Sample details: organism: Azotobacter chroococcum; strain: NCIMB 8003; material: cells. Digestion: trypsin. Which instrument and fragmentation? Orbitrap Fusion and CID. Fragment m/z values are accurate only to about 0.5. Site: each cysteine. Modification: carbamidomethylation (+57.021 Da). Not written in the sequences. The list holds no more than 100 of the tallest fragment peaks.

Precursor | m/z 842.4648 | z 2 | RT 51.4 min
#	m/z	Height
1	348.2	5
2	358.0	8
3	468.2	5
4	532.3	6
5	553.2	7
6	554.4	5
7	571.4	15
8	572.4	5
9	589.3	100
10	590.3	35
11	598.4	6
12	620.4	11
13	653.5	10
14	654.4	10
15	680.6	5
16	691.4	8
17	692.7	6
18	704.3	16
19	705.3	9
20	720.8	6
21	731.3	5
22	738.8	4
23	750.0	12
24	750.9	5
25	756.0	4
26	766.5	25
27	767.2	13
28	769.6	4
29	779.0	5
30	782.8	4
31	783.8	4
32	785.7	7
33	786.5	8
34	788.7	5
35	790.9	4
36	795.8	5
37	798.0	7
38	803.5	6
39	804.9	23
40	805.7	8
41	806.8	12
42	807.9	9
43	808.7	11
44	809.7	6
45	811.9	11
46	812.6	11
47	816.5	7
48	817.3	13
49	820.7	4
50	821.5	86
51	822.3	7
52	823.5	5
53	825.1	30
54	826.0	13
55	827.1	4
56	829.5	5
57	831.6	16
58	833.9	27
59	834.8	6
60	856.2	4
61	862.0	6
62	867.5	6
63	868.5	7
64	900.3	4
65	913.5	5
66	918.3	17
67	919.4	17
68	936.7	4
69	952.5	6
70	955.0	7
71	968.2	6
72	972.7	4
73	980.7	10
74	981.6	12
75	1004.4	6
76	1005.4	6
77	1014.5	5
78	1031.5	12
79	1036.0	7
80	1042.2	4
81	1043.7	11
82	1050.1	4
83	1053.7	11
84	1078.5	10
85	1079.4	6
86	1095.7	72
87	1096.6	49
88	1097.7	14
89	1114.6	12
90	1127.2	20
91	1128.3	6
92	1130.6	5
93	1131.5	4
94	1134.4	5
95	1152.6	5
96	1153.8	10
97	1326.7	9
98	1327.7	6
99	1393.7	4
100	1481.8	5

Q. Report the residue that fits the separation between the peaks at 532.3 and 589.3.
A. The two peaks differ by 57.0; this matches glycine (G), residue mass 57.0.

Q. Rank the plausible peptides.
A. (ac)-MIVAPVITIDGPSGSGK
Chance of being right: 99%
Lower-ranked matches: none in contention

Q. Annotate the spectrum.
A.
  348.2 y4
  358.0 a3
  532.3 y6
  589.3 y7
  590.3 y7 M+1
  653.5 b6
  704.3 y8
  705.3 y8 M+1
  756.0 y16^2
  766.5 b7
  817.3 y9
  867.5 b8
  918.3 y10
  952.5 a9
  980.7 b9
  1014.5 y11-NH3
  1031.5 y11
  1095.7 b10
  1096.6 b10 M+1
  1130.6 y12
  1131.5 y12 M+1
  1152.6 b11
  1393.7 b14

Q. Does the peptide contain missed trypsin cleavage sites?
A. No, none.

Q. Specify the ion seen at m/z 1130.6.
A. Ion: y12. m/z: 1130.6. Corresponds to the last 12 residues (VITIDGPSGSGK), charge 1+.

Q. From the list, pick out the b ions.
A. b6, b7, b8, b9, b10, b11 and b14.